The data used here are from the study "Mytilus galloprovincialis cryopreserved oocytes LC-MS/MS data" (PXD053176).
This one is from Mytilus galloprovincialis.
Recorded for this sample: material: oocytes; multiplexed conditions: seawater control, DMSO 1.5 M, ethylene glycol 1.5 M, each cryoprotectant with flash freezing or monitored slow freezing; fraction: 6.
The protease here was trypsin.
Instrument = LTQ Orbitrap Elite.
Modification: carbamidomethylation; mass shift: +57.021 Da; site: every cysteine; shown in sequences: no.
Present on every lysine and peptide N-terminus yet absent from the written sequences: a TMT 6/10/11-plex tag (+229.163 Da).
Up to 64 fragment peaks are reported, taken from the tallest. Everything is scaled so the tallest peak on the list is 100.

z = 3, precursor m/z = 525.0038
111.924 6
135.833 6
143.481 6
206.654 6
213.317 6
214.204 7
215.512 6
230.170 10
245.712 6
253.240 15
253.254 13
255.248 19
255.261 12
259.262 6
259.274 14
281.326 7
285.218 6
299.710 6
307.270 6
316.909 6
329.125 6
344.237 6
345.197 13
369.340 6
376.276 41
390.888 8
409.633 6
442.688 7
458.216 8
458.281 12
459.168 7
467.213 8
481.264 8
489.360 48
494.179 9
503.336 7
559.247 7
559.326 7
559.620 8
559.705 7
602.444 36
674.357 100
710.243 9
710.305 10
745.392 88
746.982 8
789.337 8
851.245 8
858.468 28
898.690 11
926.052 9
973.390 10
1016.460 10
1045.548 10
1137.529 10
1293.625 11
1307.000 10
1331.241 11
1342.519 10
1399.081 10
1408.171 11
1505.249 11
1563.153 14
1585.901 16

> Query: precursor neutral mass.
The calculation (m/z − 1.00728) × 3 returns 1571.990 Da.

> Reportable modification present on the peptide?
No modification to report.

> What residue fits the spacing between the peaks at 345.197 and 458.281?
Observed difference: 113.084. Matching residue: leucine or isoleucine (L/I). Residue mass: 113.084.

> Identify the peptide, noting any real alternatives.
DITDALILIK (near certain)

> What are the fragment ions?
376.276 y(1) | 489.360 y(2) | 602.444 y(3) | 345.197 b(1) | 458.281 b(2) | 559.326 b(3) | 674.357 b(4) | 745.392 b(5) | 858.468 b(6) | 230.170 intact tag

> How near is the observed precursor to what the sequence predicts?
Theoretical m/z = 525.0041, thus error = -0.5 ppm.

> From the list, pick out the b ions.
b1, b2, b3, b4, b5 and b6.

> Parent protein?
Aconitate hydratase, mitochondrial (MGAL_10B008954, A0A8B6CGZ3), residues 580 to 589.